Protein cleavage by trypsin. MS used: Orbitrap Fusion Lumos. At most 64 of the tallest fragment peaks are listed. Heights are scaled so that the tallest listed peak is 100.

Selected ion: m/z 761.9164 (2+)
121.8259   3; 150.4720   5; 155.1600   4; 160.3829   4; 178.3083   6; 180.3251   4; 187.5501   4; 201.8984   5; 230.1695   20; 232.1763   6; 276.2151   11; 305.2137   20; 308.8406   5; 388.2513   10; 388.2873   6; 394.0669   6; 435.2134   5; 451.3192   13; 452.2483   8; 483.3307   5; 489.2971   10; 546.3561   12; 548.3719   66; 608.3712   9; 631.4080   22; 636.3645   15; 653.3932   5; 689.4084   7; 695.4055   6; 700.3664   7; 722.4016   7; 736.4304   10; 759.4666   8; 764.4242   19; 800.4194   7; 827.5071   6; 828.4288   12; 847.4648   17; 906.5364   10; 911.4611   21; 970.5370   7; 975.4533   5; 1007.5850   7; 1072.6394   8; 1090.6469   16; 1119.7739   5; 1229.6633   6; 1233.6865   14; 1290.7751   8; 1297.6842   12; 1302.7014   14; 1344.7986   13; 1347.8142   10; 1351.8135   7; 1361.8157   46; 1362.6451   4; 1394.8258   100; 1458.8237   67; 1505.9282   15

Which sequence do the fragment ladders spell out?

Precursor m/z 761.9164 at 2+ works out to 1521.818 Da neutral mass.

The y-ion series, read from the C-terminus, with a start of 19.018 (water plus a proton):
y1 451.3192: +432.3014 = K(+304.21)
y2 548.3719: +97.0527 = P
y3 695.4055: +147.0336 = M(+15.99)
y5 970.5370: +275.1315 = possibly F + Q (order not shown)
MH+ - last y ion: 552.29 = possibly M(+15.99) + T, after taking off the terminal +304.21 (order not shown)

b series | from N-terminus | start H+ (1.007):
b1 452.2483: +451.2410 = M(+15.99) with the terminal +304.21
b3 700.3664: +248.1181 = possibly F + T (order not shown)
b4 828.4288: +128.0624 = Q
b5 975.4533: +147.0245 = M(+15.99)
From the last b ion to the whole peptide (MH+, less water): 529.36 = possibly K(+304.21) + P (order not shown)

Between the cleavages of b 452.2483 and y 970.5370, by the precursor mass: 101.05 = T
Between the cleavages of b 700.3664 and y 970.5370, by the precursor mass: 147.07 = F

We match the spectrum to [+304.2071]-M[+15.9949]TFQM[+15.9949]PK[+304.2071], calculated mass 1521.818 Da.

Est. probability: 0.99
Explained peaks: {"cleaved tag": 305.2137, "y1": 451.3192, "b1": 452.2483, "b2-CH4SO": 489.2971, "y2": 548.3719, "y3-CH4SO": 631.4080, "b3-CH4SO": 636.3645, "y3": 695.4055, "b3": 700.3664, "y4-CH4SO": 759.4666, "b4-CH4SO": 764.4242, "b4": 828.4288, "y5-CH4SO": 906.5364, "b5-CH4SO": 911.4611, "y5": 970.5370, "b5": 975.4533, "y6-CH4SO": 1007.5850}